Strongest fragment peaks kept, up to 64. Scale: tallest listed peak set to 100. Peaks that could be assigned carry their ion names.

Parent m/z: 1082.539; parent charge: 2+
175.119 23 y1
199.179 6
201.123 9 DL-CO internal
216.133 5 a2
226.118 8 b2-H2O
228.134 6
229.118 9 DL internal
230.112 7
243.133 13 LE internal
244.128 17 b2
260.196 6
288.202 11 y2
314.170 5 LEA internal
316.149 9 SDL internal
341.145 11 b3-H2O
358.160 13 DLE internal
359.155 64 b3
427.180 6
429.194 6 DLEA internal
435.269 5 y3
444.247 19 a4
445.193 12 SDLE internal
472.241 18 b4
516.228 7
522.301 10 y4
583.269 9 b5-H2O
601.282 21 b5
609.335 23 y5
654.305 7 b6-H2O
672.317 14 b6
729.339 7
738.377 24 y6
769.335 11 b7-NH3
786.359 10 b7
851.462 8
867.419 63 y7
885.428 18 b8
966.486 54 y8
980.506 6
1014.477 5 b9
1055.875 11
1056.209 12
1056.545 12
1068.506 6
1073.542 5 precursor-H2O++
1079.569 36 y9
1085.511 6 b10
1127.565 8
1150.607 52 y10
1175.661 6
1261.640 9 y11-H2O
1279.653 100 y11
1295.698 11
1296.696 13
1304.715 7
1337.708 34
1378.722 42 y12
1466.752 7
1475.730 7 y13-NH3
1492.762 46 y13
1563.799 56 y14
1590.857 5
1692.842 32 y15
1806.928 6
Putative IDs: {"K(fo)SDLEANVEALVEESSFLR": "85%"}
Modifications: formylation on K1
Formula: C93H150N24O35
Calculated mass: 2163.0695 Da
Share of listed intensity explained: 82%
Bonds covered: 17 of 18
Protein: Keratin, type II cuticular Hb5 (KRT85, P78386)
Taxon: Homo sapiens

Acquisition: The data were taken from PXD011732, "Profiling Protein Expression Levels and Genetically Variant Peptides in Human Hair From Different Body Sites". The sample derives from Homo sapiens. Protease for the digest: trypsin. Instrument: Q Exactive, HCD.